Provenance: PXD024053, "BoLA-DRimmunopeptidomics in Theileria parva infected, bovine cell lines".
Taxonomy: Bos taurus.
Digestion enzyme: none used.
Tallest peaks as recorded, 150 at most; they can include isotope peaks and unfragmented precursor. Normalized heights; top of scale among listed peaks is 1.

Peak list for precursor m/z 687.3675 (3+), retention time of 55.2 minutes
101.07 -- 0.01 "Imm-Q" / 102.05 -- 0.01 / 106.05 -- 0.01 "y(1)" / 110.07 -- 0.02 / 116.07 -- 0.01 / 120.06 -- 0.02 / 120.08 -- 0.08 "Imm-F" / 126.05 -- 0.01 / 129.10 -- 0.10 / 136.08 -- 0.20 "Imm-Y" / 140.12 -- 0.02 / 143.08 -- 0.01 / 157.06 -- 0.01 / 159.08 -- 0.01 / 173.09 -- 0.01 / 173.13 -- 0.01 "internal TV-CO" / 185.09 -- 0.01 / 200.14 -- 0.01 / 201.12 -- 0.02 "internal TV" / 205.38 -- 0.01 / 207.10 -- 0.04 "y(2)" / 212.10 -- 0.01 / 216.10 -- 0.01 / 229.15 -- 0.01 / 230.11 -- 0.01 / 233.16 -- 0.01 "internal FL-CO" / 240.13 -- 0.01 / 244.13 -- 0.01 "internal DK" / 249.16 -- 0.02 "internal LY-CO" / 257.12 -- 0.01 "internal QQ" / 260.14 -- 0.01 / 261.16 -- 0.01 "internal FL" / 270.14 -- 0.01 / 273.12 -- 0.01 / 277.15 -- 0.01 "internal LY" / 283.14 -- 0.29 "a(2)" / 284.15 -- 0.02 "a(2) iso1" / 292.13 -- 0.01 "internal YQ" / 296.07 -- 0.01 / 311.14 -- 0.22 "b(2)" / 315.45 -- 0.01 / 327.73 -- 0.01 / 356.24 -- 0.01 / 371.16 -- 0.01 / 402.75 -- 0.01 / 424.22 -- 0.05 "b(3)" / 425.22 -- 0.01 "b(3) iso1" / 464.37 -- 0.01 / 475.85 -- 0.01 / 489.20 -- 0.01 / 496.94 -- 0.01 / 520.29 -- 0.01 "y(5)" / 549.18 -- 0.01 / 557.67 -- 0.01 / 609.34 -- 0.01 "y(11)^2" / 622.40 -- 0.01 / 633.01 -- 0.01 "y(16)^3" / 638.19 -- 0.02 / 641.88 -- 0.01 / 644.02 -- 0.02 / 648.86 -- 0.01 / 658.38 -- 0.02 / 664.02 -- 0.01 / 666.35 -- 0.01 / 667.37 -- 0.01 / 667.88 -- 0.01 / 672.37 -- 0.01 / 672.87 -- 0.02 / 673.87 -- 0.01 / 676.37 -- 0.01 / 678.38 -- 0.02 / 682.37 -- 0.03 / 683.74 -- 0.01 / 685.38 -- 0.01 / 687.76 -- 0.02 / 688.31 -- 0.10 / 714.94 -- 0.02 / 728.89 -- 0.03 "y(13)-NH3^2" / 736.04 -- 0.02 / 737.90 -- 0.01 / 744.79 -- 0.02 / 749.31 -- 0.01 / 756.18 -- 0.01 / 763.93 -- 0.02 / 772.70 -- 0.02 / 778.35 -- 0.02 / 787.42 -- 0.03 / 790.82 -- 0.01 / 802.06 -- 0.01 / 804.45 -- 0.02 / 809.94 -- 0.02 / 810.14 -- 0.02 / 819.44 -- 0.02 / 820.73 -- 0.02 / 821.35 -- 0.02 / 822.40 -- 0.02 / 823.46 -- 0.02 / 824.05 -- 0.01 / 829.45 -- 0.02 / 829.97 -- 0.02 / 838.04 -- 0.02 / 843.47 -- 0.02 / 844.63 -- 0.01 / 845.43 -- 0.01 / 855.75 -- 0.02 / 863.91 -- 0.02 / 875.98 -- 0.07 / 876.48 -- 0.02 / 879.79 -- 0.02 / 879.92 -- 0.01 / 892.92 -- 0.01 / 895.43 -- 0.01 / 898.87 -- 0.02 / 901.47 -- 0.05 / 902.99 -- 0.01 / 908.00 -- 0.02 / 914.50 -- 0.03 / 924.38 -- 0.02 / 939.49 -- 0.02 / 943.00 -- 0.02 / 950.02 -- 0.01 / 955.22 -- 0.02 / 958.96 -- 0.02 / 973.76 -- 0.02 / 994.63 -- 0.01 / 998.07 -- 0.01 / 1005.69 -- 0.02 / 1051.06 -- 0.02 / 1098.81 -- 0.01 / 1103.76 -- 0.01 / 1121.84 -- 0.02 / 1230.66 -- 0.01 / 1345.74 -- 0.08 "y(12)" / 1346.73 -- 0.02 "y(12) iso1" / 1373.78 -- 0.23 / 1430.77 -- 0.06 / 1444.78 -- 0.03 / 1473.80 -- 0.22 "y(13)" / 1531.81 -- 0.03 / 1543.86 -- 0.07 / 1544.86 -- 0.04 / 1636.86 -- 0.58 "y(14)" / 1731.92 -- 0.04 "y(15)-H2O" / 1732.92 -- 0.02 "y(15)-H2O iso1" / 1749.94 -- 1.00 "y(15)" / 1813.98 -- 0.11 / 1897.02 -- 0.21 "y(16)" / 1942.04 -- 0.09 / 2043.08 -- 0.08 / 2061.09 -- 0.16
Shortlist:
- YFLYQQQGRLDKLTVTS: 0.99
PTMs: none
Elemental formula: C94H146N24O28
Precursor mass error: +3.3 ppm
Intensity explained: 55%
Observed mass: 2059.081 Da
Residues the ladder does not order: Q7-K12, L13-V15